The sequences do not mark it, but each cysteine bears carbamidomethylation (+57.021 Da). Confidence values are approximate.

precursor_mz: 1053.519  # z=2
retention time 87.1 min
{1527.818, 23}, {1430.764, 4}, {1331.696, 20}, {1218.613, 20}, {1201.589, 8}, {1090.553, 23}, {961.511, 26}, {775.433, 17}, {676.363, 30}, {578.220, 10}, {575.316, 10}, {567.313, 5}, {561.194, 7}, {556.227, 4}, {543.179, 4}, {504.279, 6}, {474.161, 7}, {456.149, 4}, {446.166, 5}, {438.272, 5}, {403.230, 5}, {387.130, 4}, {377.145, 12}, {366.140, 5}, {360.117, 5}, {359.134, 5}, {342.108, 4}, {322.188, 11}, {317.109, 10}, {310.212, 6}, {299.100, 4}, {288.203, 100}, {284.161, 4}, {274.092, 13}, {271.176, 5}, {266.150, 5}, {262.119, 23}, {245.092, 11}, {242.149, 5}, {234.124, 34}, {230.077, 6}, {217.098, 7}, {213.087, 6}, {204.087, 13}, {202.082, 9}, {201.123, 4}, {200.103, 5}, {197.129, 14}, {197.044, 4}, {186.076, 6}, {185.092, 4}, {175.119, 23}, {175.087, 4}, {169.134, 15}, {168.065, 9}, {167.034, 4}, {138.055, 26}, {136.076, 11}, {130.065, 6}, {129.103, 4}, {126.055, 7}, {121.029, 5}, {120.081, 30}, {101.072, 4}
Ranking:
* NFDNSPVLQEWVTATDIR via the M+1 peak (prob. 90%)
PTMs: none
Formula: C93H141N25O31
Theoretical neutral mass: 2104.0225 Da
Intensity explained: 77%
Backbone bonds with an ion: 15 of 17
Organism: Homo sapiens
Measured neutral mass: 2105.023 Da (M+1 peak)
Ions assigned:
101.072 immonium Q
120.081 immonium F
169.134 PV-28 internal
175.119 y1
185.092 SP internal
197.129 PV internal
201.123 VT internal
202.082 NS internal
230.077 DN internal
234.124 a2
242.149 LQ internal
245.092 b2-17
262.119 b2
266.150 SPV-18 internal
271.176 y2-17
284.161 SPV internal
288.203 y2
299.100 DNS-18 internal
310.212 PVL internal
317.109 DNS internal
359.134 b3-18
360.117 b3-17
377.145 b3
403.230 y3
438.272 PVLQ internal
474.161 b4-17
504.279 y4
561.194 b5-17
567.313 PVLQE internal
575.316 y5
578.220 b5
676.363 y6
775.433 y7
961.511 y8
1090.553 y9
1201.589 y10-17
1218.613 y10
1331.696 y11
1430.764 y12
1527.818 y13

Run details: The sample is from Homo sapiens. Experimental condition: strain: normal human dermal fibroblasts (primary); material: cell culture supernatant (secreted proteins); treatment: untreated control; method: label-free DDA, Q Exactive. Fragmentation was carried out by HCD.